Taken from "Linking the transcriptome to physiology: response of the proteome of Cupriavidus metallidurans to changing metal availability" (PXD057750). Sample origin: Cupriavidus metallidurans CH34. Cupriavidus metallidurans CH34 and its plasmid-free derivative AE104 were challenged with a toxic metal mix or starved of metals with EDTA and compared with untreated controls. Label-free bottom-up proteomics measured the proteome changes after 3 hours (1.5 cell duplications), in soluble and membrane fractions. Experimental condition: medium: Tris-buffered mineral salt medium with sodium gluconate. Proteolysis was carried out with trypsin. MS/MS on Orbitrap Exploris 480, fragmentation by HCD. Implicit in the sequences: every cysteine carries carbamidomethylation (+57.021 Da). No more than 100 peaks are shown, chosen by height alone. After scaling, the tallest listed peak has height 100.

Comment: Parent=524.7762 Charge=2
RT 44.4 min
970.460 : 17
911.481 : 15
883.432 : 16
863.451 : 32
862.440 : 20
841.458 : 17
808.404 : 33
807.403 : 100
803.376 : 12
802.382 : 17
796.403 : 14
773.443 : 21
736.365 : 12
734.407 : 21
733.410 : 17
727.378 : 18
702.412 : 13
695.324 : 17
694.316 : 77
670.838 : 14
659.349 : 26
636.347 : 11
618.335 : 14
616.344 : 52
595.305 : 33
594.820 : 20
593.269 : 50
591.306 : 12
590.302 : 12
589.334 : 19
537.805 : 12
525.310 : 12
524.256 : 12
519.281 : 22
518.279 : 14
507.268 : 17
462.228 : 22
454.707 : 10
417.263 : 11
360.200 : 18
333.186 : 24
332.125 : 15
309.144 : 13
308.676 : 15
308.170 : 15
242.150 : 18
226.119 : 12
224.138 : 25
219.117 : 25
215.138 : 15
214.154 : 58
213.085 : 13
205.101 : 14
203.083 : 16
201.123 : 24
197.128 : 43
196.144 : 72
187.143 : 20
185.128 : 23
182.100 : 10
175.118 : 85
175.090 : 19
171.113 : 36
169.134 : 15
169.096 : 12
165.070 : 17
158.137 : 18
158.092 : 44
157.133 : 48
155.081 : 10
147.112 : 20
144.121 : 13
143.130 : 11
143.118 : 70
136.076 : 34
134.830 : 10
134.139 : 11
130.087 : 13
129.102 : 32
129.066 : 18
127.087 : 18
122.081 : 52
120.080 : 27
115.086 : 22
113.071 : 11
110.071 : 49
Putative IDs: {"QILTMEASR": 0.99}
Calculated mass: 1047.5383 Da
Error: -0.4 ppm
Protein match: Serine/threonine protein kinase (Rmet_0854, Q1LQ36)
What each peak is: 158.092 y1-NH3, 175.118 y1, 214.154 a2, 224.138 b2-H2O, 242.150 b2, 332.125 int(MEA), 333.186 y3, 462.228 y4, 593.269 y5, 694.316 y6, 695.324 y6 iso1, 807.403 y7, 808.404 y7 iso1